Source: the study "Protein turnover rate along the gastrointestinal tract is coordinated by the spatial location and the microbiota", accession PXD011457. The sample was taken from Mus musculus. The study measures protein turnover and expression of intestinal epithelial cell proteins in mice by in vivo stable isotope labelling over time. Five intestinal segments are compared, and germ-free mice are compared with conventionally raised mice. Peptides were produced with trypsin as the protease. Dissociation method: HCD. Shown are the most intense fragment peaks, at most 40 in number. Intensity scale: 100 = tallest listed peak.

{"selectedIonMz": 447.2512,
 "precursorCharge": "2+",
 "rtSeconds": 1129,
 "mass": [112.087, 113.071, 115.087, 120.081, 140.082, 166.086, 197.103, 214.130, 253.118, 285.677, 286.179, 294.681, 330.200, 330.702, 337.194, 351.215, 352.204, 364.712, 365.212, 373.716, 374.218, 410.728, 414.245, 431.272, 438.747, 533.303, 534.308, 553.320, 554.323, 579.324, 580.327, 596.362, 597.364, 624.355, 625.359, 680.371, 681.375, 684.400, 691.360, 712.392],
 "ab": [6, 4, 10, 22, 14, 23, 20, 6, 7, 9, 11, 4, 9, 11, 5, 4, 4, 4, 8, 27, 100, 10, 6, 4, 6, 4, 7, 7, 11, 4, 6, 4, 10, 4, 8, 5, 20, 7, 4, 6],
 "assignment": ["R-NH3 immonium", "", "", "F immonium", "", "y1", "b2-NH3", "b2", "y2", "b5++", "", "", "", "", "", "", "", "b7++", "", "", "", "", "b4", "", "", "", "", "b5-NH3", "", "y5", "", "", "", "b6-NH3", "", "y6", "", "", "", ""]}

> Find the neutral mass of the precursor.
Applying (m/z − 1.00728) × 2 yields 892.488 Da.

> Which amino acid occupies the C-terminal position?
F, phenylalanine.

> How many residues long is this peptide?
8 residues in total.

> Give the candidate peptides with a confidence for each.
{"GRTVRASF": "near certain, 99%"}

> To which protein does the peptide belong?
Carbonic anhydrase 1 (Ca1, P13634), residues 254 to 261.